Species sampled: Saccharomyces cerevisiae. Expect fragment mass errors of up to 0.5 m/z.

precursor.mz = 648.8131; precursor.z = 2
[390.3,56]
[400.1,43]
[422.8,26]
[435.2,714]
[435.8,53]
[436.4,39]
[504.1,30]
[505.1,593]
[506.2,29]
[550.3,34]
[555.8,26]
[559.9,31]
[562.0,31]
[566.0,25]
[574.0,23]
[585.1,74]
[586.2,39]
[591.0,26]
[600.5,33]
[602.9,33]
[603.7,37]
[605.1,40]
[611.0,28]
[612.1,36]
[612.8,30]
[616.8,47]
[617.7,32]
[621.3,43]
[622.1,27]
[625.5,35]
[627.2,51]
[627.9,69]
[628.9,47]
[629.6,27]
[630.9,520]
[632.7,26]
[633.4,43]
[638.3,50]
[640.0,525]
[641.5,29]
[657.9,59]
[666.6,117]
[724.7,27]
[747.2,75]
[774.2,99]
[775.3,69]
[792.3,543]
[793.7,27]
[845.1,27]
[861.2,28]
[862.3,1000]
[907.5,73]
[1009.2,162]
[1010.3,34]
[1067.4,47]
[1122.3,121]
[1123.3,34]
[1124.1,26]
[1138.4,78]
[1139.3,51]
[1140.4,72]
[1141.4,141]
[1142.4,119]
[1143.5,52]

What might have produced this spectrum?
- [TMT6plex]-C[Carbamidomethyl]DQNDFLR	0.99

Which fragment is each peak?
| m/z | ion |
|---|---|
| 435.2 | y3 |
| 505.1 | b2 |
| 506.2 | b2 M+1 |
| 550.3 | y4 |
| 605.1 | a3 |
| 640.0 | precursor-18^2+ |
| 747.2 | b4 |
| 774.2 | y6-18 |
| 792.3 | y6 |
| 862.3 | b5 |
| 907.5 | y7 |
| 1009.2 | b6 |
| 1010.3 | b6 M+1 |
| 1122.3 | b7 |
| 1123.3 | b7 M+1 |

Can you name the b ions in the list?
b2, b4, b5, b6 and b7.